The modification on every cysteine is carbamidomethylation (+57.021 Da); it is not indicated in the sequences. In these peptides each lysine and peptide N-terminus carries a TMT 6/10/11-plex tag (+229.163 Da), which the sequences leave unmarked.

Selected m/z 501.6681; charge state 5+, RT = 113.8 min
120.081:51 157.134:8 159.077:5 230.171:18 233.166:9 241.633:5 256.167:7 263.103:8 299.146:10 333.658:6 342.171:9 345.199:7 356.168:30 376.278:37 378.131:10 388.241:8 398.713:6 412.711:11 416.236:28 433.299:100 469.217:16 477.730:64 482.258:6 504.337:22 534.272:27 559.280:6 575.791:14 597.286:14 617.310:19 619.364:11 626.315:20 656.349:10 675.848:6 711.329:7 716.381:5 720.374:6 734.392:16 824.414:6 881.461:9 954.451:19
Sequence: no confident match

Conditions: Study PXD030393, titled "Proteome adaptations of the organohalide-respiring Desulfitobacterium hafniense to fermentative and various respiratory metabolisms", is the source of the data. Sample from Desulfitobacterium hafniense DCB-2. The sample: strain: DCB-2; material: cells; extract: OFF-Gel peptide fraction; fraction: 01. Digestion enzyme: trypsin. The fragmentation method was HCD, and the measurements were made on Orbitrap Fusion Lumos.